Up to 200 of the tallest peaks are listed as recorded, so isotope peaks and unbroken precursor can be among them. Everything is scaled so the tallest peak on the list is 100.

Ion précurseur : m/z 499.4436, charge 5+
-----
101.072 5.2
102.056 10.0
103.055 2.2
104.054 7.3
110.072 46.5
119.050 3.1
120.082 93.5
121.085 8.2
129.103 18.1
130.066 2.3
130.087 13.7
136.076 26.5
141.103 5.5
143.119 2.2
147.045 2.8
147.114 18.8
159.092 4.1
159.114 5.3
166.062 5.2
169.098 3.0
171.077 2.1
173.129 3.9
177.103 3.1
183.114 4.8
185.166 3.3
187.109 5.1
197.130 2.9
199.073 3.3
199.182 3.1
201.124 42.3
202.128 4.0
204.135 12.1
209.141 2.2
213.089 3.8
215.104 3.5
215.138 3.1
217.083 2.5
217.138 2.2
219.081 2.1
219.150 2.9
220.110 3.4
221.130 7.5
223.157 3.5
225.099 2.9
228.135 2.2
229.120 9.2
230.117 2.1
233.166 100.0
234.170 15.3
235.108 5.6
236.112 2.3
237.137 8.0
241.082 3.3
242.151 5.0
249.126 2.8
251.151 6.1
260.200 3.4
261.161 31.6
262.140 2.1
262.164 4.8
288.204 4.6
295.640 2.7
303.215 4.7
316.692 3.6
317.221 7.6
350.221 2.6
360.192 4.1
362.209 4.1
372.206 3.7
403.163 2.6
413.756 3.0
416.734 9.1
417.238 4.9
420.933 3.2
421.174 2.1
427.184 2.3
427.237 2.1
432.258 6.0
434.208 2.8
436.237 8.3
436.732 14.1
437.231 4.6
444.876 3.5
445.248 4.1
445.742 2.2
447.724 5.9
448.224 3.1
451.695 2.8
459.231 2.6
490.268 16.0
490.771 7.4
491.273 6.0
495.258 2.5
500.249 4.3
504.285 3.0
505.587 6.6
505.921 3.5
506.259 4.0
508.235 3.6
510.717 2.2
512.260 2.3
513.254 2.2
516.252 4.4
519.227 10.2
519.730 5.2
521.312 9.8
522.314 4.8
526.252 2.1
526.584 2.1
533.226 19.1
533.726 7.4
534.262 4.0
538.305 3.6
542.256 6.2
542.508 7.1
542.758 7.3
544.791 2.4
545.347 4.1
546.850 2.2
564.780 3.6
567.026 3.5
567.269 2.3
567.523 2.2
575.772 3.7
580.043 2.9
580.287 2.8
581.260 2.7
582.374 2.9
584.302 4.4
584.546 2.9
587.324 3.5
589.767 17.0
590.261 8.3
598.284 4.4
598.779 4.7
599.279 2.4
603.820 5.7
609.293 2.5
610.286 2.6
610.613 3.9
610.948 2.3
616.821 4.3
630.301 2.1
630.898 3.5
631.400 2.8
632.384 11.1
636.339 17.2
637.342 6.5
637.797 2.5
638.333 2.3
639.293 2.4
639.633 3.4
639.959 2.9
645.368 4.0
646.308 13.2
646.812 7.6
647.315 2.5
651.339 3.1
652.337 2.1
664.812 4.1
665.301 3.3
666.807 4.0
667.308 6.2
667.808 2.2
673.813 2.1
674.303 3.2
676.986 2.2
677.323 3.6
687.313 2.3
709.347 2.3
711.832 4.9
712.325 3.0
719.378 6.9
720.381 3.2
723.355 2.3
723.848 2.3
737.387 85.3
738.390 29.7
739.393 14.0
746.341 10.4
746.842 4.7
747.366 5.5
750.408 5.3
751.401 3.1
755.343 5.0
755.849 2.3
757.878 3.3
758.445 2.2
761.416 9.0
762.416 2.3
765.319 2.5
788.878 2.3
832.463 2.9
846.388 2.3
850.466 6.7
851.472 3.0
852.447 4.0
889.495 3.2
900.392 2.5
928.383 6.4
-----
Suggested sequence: DLVHLSHN[Deamidated]MLHGDGTNRWFDK
Confidence: 45%
Could also be: DLVHLSHNMLHGDGTN[Deamidated]RWFDK (10%)
Measured neutral mass: 2492.182 Da
Peak assignments under the best match: 104.054: immonium M; 110.072: immonium H; 120.082: immonium F; 121.085: immonium F 13C; 129.103: y(1)-H2O; 130.087: y(1)-NH3; 147.114: y(1); 159.092: immonium W; 201.124: a(2); 202.128: a(2) 13C; 229.120: b(2); 262.140: y(2); 350.221: int LVH; 444.876: y(11)+++; 459.231: b(8)++; 512.260: y(8)++; 526.252: y(13)+++; 526.584: y(13)+++ 13C; 589.767: y(10)-NH3++; 598.284: y(10)++; 610.286: y(15)+++; 639.293: y(16)+++; 639.633: y(16)+++ 13C; 666.807: y(11)++; 667.308: y(11)++ 13C; 667.808: y(11)++ 13C2; 676.986: y(17)+++; 677.323: y(17)+++ 13C; 723.355: y(12)++; 788.878: y(13)++; 846.388: y(14)++

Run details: Taxonomy: Homo sapiens. Experimental condition: method: Q Exactive, LC-MS/MS. Proteins were proteolysed with trypsin. The spectra were recorded with HCD fragmentation.